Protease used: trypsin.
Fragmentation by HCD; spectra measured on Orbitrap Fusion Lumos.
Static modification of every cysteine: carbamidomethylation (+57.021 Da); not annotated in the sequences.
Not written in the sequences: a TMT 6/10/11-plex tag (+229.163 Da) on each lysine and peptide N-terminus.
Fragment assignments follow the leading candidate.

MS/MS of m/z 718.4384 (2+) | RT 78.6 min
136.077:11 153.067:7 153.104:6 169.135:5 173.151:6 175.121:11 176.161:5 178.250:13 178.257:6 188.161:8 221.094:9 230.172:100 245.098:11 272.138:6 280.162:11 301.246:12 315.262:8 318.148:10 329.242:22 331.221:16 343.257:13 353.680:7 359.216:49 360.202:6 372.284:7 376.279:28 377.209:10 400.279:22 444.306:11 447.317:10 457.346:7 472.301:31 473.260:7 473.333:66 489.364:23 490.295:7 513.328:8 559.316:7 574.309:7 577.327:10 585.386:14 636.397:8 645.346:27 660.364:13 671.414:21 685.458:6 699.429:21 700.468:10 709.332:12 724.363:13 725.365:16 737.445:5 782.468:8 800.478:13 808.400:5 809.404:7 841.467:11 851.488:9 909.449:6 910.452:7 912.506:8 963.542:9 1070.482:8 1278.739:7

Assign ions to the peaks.
| m/z | ion |
|---|---|
| 136.077 | Imm-Y |
| 230.172 | cleaved tag |
| 331.221 | a1 |
| 359.216 | b1 |
| 376.279 | y1 |
| 444.306 | a2 |
| 472.301 | b2 |
| 473.333 | y2 |
| 585.386 | b3 |
| 636.397 | y3 |
| 699.429 | b4 |
| 737.445 | y4 |
| 782.468 | b5-H2O |
| 800.478 | b5 |
| 851.488 | y5 |
| 963.542 | b6 |

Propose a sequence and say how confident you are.
EIINTYPK (firm)

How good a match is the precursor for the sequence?
From the calculated m/z, 718.4317, an error of +9.4 ppm follows.

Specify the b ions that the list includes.
b1, b2, b3, b4, b5 and b6.